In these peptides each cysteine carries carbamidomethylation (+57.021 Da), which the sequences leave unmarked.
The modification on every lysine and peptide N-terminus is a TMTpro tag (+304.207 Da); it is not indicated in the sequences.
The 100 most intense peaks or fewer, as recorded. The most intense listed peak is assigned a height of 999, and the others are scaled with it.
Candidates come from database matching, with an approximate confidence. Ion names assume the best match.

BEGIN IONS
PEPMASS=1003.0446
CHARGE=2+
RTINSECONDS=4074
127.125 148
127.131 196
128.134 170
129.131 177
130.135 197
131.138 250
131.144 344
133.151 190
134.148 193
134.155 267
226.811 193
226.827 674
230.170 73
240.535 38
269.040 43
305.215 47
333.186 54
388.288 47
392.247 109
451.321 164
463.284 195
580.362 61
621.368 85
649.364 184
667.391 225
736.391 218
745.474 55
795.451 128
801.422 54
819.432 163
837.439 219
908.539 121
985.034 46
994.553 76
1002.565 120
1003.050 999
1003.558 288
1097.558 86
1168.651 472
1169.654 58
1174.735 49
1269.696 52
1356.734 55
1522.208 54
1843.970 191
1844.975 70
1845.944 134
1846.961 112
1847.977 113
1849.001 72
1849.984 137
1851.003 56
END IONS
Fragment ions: 451.321: y1 +K; 580.362: y2 +E; 667.391: y3 +S; 795.451: y4 +Q; 908.539: y5 +L; 1168.651: y7 +PY; 1269.696: y8 +T; 1356.734: y9 +S; 392.247: b1 +S; 463.284: b2 +A; 649.364: b3 +W; 736.391: b4 +S; 837.439: b5 +T; 1097.558: b7 +PY; 819.432: b5-H2O; 621.368: a3; 1003.050: parent++; 305.215: whole tag; 127.125: reporter; 127.131: reporter; 128.134: reporter; 129.131: reporter; 130.135: reporter; 131.138: reporter; 131.144: reporter; 133.151: reporter; 134.148: reporter; 134.155: reporter; 1003.558: parent++ iso1; 1169.654: y7 iso1
Best match: SAWSTPYLQSEK
Posterior probability: 99%
Modifications: only the fixed ones
Chemical formula: C79[13C]14H143N17[15N]4O27
Error: -3.3 ppm
Backbone bonds with an ion: 10 of 11
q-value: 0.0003
Source protein: DUF1585 domain-containing protein (Bd2532, Q6MK78)
Stretches of unproven order: P6-Y7

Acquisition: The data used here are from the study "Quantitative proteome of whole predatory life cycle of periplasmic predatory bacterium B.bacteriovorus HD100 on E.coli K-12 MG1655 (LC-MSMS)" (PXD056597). This sample is of Bdellovibrio bacteriovorus HD100 origin. Experimental condition: strain: HD100 and K-12 MG1655; material: cell pellet; genotype: wild type; medium: Ca/HEPES buffer. enzyme=trypsin. MS/MS acquired on Orbitrap Fusion Lumos.